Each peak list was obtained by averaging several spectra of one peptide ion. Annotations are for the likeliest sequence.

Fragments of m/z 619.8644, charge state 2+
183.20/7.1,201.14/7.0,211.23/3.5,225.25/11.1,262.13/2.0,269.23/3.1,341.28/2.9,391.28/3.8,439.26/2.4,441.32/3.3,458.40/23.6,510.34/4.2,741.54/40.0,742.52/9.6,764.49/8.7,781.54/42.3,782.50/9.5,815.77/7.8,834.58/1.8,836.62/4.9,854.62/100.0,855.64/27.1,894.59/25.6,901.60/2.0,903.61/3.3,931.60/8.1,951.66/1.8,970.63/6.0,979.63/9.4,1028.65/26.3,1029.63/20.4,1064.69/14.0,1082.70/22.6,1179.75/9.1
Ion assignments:
* 854.62 = y8
* 781.54 = b7
* 741.54 = y7
* 855.64 = y8 isotope
* 894.59 = b8
* 458.40 = y4
* 1082.70 = y10
* 1064.69 = b10
* 742.52 = y7 isotope
* 782.50 = b7 isotope
* 979.63 = a9
* 764.49 = b7-NH3
* 836.62 = y8-H2O
* 391.28 = b7 2+
* 441.32 = y4-NH3
* 951.66 = y9-H2O
ID: RLDLPGELLGR (99%)
Elemental formula: C54H95N17O16; Calculated mass: 1237.7143 Da; Residues whose order the peaks leave open: L2-D3, P5-E7, L9-G10

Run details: Species sampled: Zea mays. MS2 fragmentation method: HCD. MS2 resolution: low (0.5 m/z tolerance).